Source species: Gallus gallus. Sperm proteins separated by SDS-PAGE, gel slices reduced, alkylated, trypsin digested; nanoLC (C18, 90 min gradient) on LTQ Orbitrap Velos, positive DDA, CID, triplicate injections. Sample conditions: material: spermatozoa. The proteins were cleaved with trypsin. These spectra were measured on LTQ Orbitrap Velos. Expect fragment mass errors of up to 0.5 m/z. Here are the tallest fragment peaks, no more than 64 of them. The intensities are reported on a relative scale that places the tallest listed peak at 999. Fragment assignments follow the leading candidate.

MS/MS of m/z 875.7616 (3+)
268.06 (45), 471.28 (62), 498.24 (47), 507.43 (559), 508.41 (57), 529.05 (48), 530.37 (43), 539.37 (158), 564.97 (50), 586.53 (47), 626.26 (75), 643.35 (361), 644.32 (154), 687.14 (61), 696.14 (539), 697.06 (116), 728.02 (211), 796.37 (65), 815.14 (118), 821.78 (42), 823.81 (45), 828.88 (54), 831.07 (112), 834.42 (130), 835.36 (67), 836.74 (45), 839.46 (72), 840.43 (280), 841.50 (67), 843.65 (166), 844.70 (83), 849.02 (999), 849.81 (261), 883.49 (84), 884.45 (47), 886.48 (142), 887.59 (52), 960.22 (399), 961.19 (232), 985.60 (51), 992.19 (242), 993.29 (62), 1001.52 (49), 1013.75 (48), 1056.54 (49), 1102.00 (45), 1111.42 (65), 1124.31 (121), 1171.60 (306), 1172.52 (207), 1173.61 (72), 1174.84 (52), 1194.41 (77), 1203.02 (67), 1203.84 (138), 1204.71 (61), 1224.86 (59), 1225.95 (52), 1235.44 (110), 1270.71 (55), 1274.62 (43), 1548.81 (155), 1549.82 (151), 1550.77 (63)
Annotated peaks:
m/z 539.37: y9++
m/z 728.02: y12++
m/z 992.19: y18++
m/z 1235.44: y24++
m/z 643.35: b7
m/z 886.48: b10
m/z 985.60: b11
m/z 1056.54: b12
m/z 529.05: b12++
m/z 1171.60: b13
m/z 586.53: b13++
m/z 1270.71: b14
m/z 1548.81: b16
m/z 1124.31: b22++
m/z 626.26: b7-NH3
m/z 644.32: b7 isotope
m/z 887.59: b10 isotope
m/z 1172.52: b13 isotope
m/z 1549.82: b16 isotope
Hits:
  RGTGGVDTAAVADVYDISNLDRM(ox)GR | very high, 99%
Modifications: oxidation on M23 | Molecular formula: C107H177N35O40S | Calculated monoisotopic mass: 2624.2613 Da | Mass error: +0.6 ppm | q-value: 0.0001 | Observed mass: 2624.263 Da | Residues whose order the peaks leave open: G2-D7, T8-A10, Y15-D16, I17-R22, M23-R25